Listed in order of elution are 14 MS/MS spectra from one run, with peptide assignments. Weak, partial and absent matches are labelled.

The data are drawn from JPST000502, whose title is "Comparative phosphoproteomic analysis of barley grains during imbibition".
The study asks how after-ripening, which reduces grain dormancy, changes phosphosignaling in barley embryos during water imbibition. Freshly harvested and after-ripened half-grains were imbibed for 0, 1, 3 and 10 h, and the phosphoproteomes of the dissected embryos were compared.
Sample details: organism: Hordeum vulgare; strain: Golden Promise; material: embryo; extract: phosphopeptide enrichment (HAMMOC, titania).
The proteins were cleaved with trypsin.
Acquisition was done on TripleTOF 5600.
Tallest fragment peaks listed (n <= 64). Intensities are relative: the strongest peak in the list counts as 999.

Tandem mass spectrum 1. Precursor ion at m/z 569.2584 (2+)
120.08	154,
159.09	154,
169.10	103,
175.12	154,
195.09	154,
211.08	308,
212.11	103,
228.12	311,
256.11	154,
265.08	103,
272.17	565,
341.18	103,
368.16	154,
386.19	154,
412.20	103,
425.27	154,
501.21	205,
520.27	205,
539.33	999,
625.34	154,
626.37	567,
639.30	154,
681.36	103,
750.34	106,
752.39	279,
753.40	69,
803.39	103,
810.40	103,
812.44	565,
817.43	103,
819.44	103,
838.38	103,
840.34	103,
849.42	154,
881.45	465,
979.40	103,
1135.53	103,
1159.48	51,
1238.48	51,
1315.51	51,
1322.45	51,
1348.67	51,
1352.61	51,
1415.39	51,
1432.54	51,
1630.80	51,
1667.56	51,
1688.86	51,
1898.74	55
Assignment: SAS(ph)WSPAVPR, probability 0.70; or S(ph)ASWSPAVPR, probability 0.25
Explained peaks (best match): 539.33 y(5) | 626.37 y(6) | 272.17 y(2) | 812.44 y(7) | 881.45 y(8)-H3PO4 | 501.21 b(5)-H3PO4 | 520.27 parent-H3PO4^2+ | 159.09 immonium W

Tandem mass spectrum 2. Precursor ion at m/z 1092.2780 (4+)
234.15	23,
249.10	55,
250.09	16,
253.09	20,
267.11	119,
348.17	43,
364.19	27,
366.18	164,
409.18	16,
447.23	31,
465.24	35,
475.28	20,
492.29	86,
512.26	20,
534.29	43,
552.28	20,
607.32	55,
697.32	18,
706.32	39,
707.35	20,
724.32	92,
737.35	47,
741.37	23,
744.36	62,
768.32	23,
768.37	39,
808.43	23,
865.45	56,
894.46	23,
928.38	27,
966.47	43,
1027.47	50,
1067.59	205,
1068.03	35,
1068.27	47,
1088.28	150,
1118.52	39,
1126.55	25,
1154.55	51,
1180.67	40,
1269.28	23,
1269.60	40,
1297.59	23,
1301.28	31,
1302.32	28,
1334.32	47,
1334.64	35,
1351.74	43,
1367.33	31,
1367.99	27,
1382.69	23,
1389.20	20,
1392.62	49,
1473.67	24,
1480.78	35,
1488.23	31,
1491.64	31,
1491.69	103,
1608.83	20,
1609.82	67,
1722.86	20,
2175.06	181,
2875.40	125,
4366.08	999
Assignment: EHVVSGDPYVDGHVPAITSS(ph)NAAM(ox)LLEEGNLPLIHDPTFK, probability 0.35; or EHVVSGDPYVDGHVPAITS(ph)SNAAM(ox)LLEEGNLPLIHDPTFK, probability 0.35; or EHVVSGDPYVDGHVPAIT(ph)SSNAAM(ox)LLEEGNLPLIHDPTFK, probability 0.20
Explained peaks (best match): 4366.08 parent | 1067.59 y(9) | 366.18 b(3) | 2875.40 y(26) | 267.11 b(2) | 1491.69 b(14) | 724.32 b(7) | 492.29 y(4) | 1609.82 y(14) | 744.36 y(6) | 249.10 b(2)-H2O | 607.32 y(5) | 1392.62 b(13) | 737.35 b(14)-H2O^2+ | 1334.32 y(37)^3+ | 348.17 b(3)-H2O | 1351.74 y(12) | 1180.67 y(10) | 706.32 b(7)-H2O | 465.24 b(4) | 1480.78 y(13) | 447.23 b(4)-H2O | 1301.28 y(36)^3+ | 1367.33 y(38)^3+ | 1473.67 b(14)-H2O | 1297.59 y(23)^2+ | 1389.20 y(26)-H3PO4^2+ | 253.09 HD internal | 552.28 b(5) | 409.18 VDGH internal

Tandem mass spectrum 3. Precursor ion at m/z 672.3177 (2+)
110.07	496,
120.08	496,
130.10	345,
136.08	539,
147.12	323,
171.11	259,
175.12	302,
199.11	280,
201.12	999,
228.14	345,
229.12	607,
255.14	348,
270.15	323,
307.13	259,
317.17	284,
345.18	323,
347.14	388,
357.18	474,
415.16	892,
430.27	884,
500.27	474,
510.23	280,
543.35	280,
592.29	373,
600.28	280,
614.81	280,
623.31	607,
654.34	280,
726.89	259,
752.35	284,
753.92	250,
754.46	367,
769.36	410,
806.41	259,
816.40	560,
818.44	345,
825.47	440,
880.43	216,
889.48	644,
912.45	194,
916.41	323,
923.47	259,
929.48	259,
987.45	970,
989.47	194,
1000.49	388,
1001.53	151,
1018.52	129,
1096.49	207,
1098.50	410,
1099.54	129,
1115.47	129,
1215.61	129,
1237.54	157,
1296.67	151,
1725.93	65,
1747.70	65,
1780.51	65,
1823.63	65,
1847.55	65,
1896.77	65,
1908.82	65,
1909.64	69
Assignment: DLQAM(ox)QLLST(ph)K, probability 0.55; or DLQAM(ox)QLLS(ph)TK, probability 0.45
Explained peaks (best match): 201.12 a(2) | 987.45 y(8) | 415.16 y(3) | 430.27 y(4)-H3PO4 | 889.48 y(8)-H3PO4 | 229.12 b(2) | 623.31 y(5)-H2O | 816.40 b(7) | 357.18 b(3) | 1098.50 y(9)-NH3 | 347.14 QAM(ox) internal | 818.44 y(7)-H3PO4 | 916.41 y(7) | 752.35 y(6)-NH3 | 510.23 y(4)-H2O | 543.35 y(5)-H3PO4 | 614.81 y(10)^2+ | 923.47 y(8)-CH4SO | 929.48 b(8) | 912.45 b(8)-NH3 | 1099.54 b(10)-H3PO4

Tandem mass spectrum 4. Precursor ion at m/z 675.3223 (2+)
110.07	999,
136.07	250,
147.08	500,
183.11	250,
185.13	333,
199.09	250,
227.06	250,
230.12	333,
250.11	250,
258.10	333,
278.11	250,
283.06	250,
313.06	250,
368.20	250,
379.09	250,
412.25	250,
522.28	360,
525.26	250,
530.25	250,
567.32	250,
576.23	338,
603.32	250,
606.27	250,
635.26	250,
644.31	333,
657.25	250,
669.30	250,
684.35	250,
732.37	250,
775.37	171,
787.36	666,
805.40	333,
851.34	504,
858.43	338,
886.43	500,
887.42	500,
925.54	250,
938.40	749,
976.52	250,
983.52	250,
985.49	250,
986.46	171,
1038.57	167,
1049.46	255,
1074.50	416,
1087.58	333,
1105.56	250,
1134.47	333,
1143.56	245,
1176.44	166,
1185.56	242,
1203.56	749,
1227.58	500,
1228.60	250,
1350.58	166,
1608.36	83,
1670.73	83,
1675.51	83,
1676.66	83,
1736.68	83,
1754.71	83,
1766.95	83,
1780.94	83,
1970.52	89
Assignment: LAVQSPTS(ph)PLEQ, probability 0.80; or LAVQSPT(ph)SPLEQ, probability 0.05
Explained peaks (best match): 938.40 y(8) | 1203.56 b(11) | 851.34 y(7) | 147.08 y(1) | 1074.50 b(10) | 185.13 b(2) | 412.25 b(4) | 1105.56 b(11)-H3PO4 | 1185.56 b(11)-H2O

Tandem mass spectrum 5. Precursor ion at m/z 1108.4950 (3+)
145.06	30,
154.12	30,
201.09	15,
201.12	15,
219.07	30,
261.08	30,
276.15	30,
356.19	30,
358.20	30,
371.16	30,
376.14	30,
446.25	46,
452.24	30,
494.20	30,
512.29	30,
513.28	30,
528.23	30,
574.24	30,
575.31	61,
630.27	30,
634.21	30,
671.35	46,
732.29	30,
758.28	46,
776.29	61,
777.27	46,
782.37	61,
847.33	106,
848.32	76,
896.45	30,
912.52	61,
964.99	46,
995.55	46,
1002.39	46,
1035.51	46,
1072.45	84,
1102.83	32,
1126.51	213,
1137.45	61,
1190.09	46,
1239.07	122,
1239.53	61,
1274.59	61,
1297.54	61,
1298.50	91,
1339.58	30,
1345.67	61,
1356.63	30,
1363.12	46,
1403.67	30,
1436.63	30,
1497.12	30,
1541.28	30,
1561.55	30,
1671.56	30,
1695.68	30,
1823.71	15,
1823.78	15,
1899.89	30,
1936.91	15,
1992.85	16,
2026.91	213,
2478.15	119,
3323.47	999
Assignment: AM(ox)DGQDAAAPQPGAPPHPSS(ph)PLTQQAMELEGK, probability 0.40; or AM(ox)DGQDAAAPQPGAPPHPSSPLT(ph)QQAMELEGK, probability 0.10; or AM(ox)DGQDAAAPQPGAPPHPS(ph)SPLTQQAMELEGK, probability 0.10; or something else, probability 0.40
Explained peaks (best match): 2026.91 y(18) | 1126.51 y(21)^2+ | 1239.07 y(23)^2+ | 847.33 b(9) | 1072.45 b(11) | 575.31 y(5) | 776.29 b(8) | 1274.59 y(24)^2+ | 1297.54 b(14) | 446.25 y(4) | 758.28 b(8)-H2O | 964.99 y(18)-H3PO4^2+ | 1190.09 y(23)-H3PO4^2+ | 1102.83 parent-NH3^3+ | 634.21 b(6)

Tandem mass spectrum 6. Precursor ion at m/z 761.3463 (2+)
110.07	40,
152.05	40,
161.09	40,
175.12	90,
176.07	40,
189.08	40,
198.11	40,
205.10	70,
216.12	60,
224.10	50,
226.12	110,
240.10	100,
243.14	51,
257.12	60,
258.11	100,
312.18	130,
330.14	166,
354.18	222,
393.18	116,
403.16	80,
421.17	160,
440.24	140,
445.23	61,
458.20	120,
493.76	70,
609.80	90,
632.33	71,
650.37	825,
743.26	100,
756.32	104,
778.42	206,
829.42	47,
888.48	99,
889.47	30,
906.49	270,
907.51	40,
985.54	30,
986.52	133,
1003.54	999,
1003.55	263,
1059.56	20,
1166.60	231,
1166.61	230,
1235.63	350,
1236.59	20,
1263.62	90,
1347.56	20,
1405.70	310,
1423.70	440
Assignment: TSS(ph)YPQQPLQHR, probability 0.85; or TS(ph)SYPQQPLQHR, probability 0.10; or T(ph)SSYPQQPLQHR, probability 0.05
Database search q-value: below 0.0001
Explained peaks (best match): 1003.54 y(8) | 650.37 y(5) | 1235.63 y(10)-H3PO4 | 906.49 y(7) | 1166.61 y(9) | 354.18 PQQ internal | 778.42 y(6) | 421.17 b(4)-H3PO4 | 440.24 y(3) | 986.52 y(8)-NH3 | 312.18 y(2) | 258.11 b(3)-H3PO4 | 175.12 y(1) | 493.76 y(8)-NH3^2+ | 445.23 y(7)-NH3^2+ | 110.07 immonium H | 161.09 a(2) | 189.08 b(2) | 889.47 y(7)-NH3 | 1347.56 b(11)

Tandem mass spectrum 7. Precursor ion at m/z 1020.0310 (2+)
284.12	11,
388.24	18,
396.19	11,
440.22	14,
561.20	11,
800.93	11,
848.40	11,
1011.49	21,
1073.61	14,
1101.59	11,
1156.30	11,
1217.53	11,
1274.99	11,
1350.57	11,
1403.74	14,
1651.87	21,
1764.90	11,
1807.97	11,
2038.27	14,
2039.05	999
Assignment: (pyro)-QATVGPVNTDRPGLFDLAGK, probability 0.90
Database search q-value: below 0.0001
Explained peaks: 2039.05 parent | 1403.74 y(13) | 440.22 b(5) | 1073.61 y(10) | 284.12 b(3) | 1764.90 b(17)

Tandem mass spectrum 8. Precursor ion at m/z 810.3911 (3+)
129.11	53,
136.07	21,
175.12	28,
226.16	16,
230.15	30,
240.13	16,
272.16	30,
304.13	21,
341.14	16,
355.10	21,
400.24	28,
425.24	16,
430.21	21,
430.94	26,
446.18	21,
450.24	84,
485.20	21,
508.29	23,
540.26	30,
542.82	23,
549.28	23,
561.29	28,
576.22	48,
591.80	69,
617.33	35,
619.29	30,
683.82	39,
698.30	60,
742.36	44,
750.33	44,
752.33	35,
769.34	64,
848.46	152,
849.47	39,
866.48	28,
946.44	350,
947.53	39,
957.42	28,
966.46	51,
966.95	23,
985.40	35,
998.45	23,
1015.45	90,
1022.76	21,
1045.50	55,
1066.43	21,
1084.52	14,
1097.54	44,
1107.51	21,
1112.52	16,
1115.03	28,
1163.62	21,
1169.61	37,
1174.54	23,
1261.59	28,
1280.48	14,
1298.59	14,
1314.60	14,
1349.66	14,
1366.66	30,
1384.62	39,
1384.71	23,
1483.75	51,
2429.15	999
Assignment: VATKPPTSEADASEVPVTTHS(ph)PK, probability 0.95
Explained peaks: 2429.15 parent | 946.44 y(8) | 848.46 y(8)-H3PO4 | 1015.45 y(19)^2+ | 450.24 y(4)-H3PO4 | 1045.50 y(9) | 966.46 y(19)-H3PO4^2+ | 1483.75 b(15) | 742.36 b(15)^2+ | 750.33 y(6) | 1097.54 b(11) | 683.82 b(14)-H2O^2+ | 947.53 y(9)-H3PO4 | 272.16 b(3) | 540.26 b(11)-H2O^2+ | 1366.66 b(14)-H2O | 1261.59 y(11) | 549.28 b(11)^2+ | 966.95 y(18)^2+ | 1174.54 y(10) | 1163.62 y(11)-H3PO4 | 425.24 EVPV internal | 1314.60 y(12)-H2O | 1349.66 y(13)-H3PO4

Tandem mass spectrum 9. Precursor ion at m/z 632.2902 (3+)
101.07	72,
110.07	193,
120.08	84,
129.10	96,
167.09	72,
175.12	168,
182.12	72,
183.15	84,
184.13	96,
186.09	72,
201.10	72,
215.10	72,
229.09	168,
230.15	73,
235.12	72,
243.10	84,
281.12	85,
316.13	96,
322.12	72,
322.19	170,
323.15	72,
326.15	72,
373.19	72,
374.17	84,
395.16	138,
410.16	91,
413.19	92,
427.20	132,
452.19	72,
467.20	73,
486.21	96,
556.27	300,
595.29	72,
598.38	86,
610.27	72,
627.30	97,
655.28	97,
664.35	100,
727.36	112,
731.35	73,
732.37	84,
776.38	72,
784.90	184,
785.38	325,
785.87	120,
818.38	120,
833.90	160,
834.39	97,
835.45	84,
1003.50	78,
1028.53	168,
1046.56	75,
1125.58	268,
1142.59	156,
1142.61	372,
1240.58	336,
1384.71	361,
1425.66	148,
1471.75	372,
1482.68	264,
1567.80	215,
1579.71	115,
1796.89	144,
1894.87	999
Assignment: GGGGPSGGQPPLSSNRS(ph)FR, probability 0.50; or GGGGPSGGQPPLS(ph)SNRSFR, probability 0.25; or GGGGPSGGQPPLSS(ph)NRSFR, probability 0.25
Explained peaks (best match): 1142.61 y(10)-H3PO4 | 1471.75 y(14)-H3PO4 | 1384.71 y(13)-H3PO4 | 1240.58 y(10) | 1482.68 y(13) | 784.90 y(15)-H3PO4^2+ | 322.19 y(2) | 175.12 y(1) | 229.09 b(4) | 833.90 y(15)^2+ | 1425.66 y(12) | 395.16 b(6)-H2O | 664.35 y(12)-H3PO4^2+ | 655.28 b(9) | 120.08 immonium F | 467.20 y(7)^2+ | 326.15 b(5) | 201.10 a(4) | 323.15 y(4)^2+ | 452.19 b(7)-H2O

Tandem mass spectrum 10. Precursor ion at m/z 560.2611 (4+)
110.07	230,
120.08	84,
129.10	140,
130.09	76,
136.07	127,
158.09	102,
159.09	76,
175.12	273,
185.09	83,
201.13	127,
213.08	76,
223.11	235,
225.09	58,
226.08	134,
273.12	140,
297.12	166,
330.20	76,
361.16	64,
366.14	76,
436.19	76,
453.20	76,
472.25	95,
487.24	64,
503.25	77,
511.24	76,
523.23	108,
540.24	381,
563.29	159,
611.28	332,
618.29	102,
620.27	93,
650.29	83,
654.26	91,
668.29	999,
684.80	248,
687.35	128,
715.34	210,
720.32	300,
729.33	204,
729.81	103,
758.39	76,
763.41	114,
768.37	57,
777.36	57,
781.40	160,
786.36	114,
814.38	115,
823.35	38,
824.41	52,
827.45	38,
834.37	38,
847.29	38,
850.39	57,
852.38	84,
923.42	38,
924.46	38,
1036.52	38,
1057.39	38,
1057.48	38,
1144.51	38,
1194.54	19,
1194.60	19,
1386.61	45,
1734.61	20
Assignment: ENAGYHSLRDNEAIGASYDR, probability 0.90
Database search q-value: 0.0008
Explained peaks: 668.29 y(6) | 540.24 y(4) | 611.28 y(5) | 720.32 b(13)-H2O^2+ | 175.12 y(1) | 684.80 b(12)-H2O^2+ | 110.07 immonium H | 729.33 b(13)^2+ | 297.12 b(3)-H2O | 781.40 y(7) | 273.12 y(2)-NH3 | 226.08 b(2)-H2O | 136.07 immonium Y | 201.13 SL internal | 814.38 b(15)^2+ | 158.09 y(1)-NH3 | 472.25 SLRD internal | 620.27 b(11)-H2O^2+ | 654.26 b(6)-H2O | 650.29 b(18)^3+ | 453.20 y(3) | 436.19 y(3)-NH3 | 777.36 b(14)-NH3^2+ | 1386.61 b(12)

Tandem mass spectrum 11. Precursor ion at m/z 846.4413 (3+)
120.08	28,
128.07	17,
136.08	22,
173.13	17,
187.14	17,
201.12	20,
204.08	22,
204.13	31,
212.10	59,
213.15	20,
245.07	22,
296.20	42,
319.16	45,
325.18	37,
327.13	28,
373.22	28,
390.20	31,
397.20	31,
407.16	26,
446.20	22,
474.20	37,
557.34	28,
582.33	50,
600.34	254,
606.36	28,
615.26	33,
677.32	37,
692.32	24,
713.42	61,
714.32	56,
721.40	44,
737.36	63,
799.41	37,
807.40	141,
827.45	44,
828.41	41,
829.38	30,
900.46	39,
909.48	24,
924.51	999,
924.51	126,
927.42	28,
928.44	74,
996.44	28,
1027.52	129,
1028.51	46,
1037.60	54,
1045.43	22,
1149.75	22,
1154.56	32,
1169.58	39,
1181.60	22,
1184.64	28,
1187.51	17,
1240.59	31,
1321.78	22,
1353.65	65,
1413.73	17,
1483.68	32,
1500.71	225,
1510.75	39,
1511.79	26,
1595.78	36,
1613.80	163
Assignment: VTLYQDAHVPDNFIPNIPLADGK, probability 0.99
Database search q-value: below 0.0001
Explained peaks: 600.34 y(6) | 1500.71 b(13) | 1613.80 b(14) | 807.40 b(14)^2+ | 1027.52 b(9) | 924.51 y(9) | 928.44 b(8) | 1353.65 b(12) | 713.42 y(7) | 212.10 PN internal | 1037.60 y(10) | 582.33 y(6)-H2O | 319.16 y(3) | 827.45 y(8) | 900.46 y(17)-H2O^2+ | 677.32 b(12)^2+ | 325.18 IPN internal | 474.20 PDNF internal | 1595.78 b(14)-H2O | 1483.68 b(13)-NH3 | 204.13 y(2) | 390.20 y(4) | 397.20 PLAD internal | 327.13 PDN internal | 909.48 y(17)^2+ | 201.12 b(2) | 1413.73 y(13) | 173.13 a(2)

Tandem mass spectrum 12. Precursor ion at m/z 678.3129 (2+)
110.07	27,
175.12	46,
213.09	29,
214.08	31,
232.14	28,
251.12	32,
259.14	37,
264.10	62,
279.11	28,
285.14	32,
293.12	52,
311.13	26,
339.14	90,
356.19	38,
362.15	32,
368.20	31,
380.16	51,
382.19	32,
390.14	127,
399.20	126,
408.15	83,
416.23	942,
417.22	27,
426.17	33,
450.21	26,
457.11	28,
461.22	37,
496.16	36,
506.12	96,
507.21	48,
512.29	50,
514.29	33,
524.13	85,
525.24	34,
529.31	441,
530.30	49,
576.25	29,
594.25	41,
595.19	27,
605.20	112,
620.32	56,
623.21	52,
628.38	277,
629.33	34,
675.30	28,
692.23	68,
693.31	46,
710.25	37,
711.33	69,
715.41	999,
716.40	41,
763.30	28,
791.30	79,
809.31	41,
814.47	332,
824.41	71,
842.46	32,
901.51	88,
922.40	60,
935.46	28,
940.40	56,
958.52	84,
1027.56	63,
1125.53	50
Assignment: ETS(ph)GSVSVLPSGR, probability 0.98
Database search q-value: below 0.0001
Explained peaks: 715.41 y(7) | 416.23 y(4) | 529.31 y(5) | 814.47 y(8) | 628.38 y(6) | 399.20 y(4)-NH3 | 901.51 y(9) | 524.13 b(5)-H2O | 958.52 y(10) | 1027.56 y(11)-H3PO4 | 922.40 b(9)-H2O | 940.40 b(9) | 623.21 b(6)-H2O | 1125.53 y(11) | 512.29 y(5)-NH3 | 175.12 y(1) | 809.31 b(8)-H2O | 710.25 b(7)-H2O | 629.33 parent-H3PO4^2+ | 514.29 y(11)-H3PO4^2+ | 213.09 b(2)-H2O | 232.14 y(2)

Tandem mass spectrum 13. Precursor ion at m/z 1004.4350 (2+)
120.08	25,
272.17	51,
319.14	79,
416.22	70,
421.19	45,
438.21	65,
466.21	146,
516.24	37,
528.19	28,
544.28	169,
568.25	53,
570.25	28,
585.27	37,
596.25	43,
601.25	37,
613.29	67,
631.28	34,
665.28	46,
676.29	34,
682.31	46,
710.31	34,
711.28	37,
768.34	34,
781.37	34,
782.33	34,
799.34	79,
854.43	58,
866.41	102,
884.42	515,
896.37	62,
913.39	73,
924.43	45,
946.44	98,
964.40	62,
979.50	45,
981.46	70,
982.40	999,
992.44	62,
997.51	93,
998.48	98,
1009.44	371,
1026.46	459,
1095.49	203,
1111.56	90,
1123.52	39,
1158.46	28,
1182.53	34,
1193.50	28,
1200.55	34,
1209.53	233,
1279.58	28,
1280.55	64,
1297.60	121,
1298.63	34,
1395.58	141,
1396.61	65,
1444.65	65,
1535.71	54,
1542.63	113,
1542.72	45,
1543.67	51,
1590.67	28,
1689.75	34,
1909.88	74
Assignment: GFNFFDANLPSS(ph)SGAGPSR, probability 0.50; or GFNFFDANLPS(ph)SSGAGPSR, probability 0.35; or GFNFFDANLPSSS(ph)GAGPSR, probability 0.10
Explained peaks (best match): 982.40 y(10) | 884.42 y(10)-H3PO4 | 1026.46 b(9) | 1009.44 b(9)-NH3 | 1209.53 y(12) | 1095.49 y(11) | 544.28 y(6) | 466.21 b(4) | 1395.58 y(14) | 1297.60 y(14)-H3PO4 | 1542.63 y(15) | 998.48 a(9) | 997.51 y(11)-H3PO4 | 1111.56 y(12)-H3PO4 | 799.34 b(7) | 319.14 b(3) | 913.39 b(8) | 613.29 b(5) | 438.21 a(4) | 1444.65 y(15)-H3PO4 | 1280.55 y(13) | 964.40 y(10)-H2O | 896.37 b(8)-NH3 | 596.25 b(5)-NH3 | 1123.52 b(10) | 711.28 b(6)-NH3 | 782.33 b(7)-NH3 | 1689.75 y(16) | 1193.50 b(11)-NH3 | 1279.58 b(12)-H3PO4

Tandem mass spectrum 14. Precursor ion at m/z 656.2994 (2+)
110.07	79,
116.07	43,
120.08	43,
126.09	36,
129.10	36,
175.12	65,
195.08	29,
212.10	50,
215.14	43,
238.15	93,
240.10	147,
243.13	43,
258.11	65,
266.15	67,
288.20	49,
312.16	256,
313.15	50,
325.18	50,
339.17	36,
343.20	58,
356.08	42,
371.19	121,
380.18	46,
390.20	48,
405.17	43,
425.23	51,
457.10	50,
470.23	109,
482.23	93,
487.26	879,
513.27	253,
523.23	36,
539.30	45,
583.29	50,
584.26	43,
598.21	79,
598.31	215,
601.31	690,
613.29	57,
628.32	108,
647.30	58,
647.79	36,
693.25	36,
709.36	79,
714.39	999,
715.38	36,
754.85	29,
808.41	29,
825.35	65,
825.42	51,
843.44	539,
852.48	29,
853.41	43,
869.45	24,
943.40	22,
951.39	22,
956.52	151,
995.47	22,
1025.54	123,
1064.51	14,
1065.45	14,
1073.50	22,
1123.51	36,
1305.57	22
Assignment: STS(ph)LELNPNTR, probability 0.99
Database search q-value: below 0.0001
Explained peaks: 714.39 y(6) | 487.26 y(4) | 601.31 y(5) | 843.44 y(7) | 513.27 y(9)-H3PO4^2+ | 956.52 y(8) | 1025.54 y(9)-H3PO4 | 371.19 b(4)-H3PO4 | 470.23 y(4)-NH3 | 598.21 b(5) | 825.35 b(7) | 175.12 y(1) | 258.11 b(3)-H3PO4 | 647.30 parent-H2O^2+ | 825.42 y(7)-H2O | 212.10 NP internal | 313.15 PNT internal | 583.29 y(5)-H2O | 390.20 y(3) | 243.13 LE internal | 356.08 b(3) | 647.79 parent-NH3^2+ | 1123.51 y(9)